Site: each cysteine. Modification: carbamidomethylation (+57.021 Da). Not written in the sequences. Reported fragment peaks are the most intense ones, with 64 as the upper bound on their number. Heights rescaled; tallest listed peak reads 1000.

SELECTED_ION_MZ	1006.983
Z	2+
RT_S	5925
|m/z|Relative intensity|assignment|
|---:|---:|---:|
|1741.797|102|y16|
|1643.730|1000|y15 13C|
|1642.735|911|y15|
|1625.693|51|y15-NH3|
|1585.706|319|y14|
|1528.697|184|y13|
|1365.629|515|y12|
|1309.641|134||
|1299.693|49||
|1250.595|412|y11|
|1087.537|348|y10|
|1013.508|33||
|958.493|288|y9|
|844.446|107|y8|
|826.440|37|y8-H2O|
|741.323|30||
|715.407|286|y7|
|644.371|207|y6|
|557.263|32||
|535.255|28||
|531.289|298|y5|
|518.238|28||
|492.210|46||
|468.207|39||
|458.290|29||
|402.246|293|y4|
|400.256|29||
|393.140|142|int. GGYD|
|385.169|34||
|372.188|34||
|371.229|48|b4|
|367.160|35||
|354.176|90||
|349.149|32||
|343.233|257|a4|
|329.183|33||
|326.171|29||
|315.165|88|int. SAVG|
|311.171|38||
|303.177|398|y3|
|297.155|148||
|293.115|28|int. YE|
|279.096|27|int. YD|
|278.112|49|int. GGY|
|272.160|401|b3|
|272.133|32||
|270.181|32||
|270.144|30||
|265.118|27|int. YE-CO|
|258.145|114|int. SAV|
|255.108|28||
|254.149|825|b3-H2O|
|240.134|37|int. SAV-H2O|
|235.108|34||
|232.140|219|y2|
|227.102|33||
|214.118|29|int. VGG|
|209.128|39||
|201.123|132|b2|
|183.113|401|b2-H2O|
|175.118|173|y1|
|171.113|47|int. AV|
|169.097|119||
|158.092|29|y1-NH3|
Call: LSAVGGYDYENEALEVAGR [99%]
PTMs: none
Calculated mass: 2011.9487 Da
Backbone bonds with an ion: 17 of 18
Taxon: Ruegeria pomeroyi
Neutral mass: 2011.951 Da
Order not fixed by the main ion series: L1-S2

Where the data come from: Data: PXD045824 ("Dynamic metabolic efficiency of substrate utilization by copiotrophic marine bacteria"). Species in the dataset: Alteromonas macleodii and Ruegeria pomeroyi DSS-3. Recorded for this sample: strain: DSS-3; material: cells; medium: acetate. Peptides were generated by digestion with trypsin. Spectrometer: Orbitrap Fusion.